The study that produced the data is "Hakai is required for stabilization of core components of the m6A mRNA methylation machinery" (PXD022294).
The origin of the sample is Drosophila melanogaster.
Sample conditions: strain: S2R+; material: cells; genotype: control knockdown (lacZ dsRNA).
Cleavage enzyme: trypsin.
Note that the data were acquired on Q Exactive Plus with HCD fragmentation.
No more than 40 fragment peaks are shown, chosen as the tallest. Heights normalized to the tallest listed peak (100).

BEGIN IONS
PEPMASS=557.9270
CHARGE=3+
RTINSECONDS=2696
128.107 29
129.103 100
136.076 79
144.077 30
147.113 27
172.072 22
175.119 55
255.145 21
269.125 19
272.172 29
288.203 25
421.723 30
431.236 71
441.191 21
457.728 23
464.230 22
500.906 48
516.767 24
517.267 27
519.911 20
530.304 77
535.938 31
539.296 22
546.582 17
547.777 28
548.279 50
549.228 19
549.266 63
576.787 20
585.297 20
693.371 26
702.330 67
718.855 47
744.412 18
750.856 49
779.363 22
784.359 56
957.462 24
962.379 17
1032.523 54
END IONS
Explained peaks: 175.12 is y1 | 431.24 is y3 | 530.30 is y4 | 693.37 is y5 | 1032.52 is y9 | 516.77 is y9++ | 585.30 is y10++ | 702.33 is y12++ | 750.86 is y13++ | 500.91 is y13+++ | 779.36 is y14++ | 519.91 is y14+++ | 172.07 is b2 | 269.13 is b3 | 576.79 is y10-NH3++ | 718.86 is y13-CH4SO++ | 962.38 is b10-NH3 | 144.08 is a2 | 136.08 is imm. Y | 517.27 is y9++ M+1
Suggested sequence: NGPSM[Oxidation]HPGANYVQQR
Confidence: 99%
Formula: C69H106N24O23S; Calculated monoisotopic mass: 1670.7583 Da; Intensity explained: 55%; Bonds covered: 9 of 14; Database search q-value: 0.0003; Measured neutral mass: 1670.759 Da; Order not fixed by the main ion series: S4-M5, P7-N10